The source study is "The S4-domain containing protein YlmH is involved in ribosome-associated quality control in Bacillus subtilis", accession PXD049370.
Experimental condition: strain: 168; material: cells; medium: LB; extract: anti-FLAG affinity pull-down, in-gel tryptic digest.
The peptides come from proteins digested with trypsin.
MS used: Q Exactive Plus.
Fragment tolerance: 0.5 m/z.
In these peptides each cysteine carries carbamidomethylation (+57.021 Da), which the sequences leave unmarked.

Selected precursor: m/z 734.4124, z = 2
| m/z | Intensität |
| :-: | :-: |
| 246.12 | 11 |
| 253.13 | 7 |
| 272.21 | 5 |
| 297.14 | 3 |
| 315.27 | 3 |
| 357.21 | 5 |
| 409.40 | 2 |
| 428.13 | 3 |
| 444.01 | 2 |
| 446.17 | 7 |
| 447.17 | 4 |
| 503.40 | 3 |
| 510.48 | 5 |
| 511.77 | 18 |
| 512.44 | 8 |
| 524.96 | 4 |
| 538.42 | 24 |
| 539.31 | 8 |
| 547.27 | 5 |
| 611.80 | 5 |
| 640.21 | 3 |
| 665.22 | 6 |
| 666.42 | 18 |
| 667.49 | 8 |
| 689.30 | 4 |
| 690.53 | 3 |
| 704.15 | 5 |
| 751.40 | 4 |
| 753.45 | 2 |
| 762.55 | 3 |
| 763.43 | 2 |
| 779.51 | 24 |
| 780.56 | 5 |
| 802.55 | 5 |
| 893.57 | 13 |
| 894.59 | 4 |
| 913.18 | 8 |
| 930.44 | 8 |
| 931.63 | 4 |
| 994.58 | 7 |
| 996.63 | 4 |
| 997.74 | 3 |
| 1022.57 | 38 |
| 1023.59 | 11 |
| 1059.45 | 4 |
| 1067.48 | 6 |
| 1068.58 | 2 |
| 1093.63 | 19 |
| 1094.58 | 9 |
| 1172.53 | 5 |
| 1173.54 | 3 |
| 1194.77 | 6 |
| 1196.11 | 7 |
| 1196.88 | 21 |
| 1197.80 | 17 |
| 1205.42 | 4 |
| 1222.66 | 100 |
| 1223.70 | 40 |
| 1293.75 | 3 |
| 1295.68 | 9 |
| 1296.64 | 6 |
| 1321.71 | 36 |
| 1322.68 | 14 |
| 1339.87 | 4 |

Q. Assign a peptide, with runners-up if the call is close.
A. (+26.02)-LRLEQLNEAEVK - strong, 90%

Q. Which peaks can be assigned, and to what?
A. 246.12 y2, 446.17 y4, 689.30 y6, 802.55 y7, 930.44 y8, 1059.45 y9, 409.40 b3, 538.42 b4, 666.42 b5, 779.51 b6, 893.57 b7, 1022.57 b8, 511.77 b8(2+), 1093.63 b9, 1222.66 b10, 1321.71 b11, 357.21 y3-18, 762.55 b6-17, 510.48 a4, 994.58 a8, 1293.75 a11, 539.31 b4+i, 667.49 b5+i, 780.56 b6+i, 894.59 b7+i, 931.63 y8+i, 1023.59 b8+i, 1094.58 b9+i, 1223.70 b10+i, 1322.68 b11+i